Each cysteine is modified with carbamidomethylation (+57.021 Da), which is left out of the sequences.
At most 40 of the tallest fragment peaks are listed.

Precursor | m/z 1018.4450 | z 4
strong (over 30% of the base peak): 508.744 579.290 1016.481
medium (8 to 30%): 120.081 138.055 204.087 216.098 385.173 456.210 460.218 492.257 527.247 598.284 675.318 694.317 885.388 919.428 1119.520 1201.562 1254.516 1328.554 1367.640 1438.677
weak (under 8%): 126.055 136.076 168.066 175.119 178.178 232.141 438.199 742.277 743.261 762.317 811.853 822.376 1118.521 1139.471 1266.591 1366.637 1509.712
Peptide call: DN(deam)SGSHGSPTSGMLHGVFFSCNTEFNTGQPPQDSPYGR
Est. probability: 0.60
Matched peaks: {"175.119": "y1", "232.141": "y2", "492.257": "y4", "579.290": "y5", "694.317": "y6", "822.376": "y7", "919.428": "y8", "460.218": "y8^2+", "1016.481": "y9", "508.744": "y9^2+", "1201.562": "y11", "743.261": "b8", "762.317": "b16^2+", "811.853": "b17^2+", "885.388": "b18^2+", "1139.471": "b22^2+", "1254.516": "b24^2+", "216.098": "internal NT", "438.199": "internal PPQD", "120.081": "F immonium", "136.076": "Y immonium"}

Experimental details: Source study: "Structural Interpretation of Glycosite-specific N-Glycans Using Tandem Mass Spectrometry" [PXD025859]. Recorded for this sample: organism: Mus musculus; material: brain; treatment: untreated; extract: MAX glycopeptide enrichment. The peptides result from digestion with trypsin. Note that the data were acquired on Orbitrap Fusion Lumos with HCD fragmentation.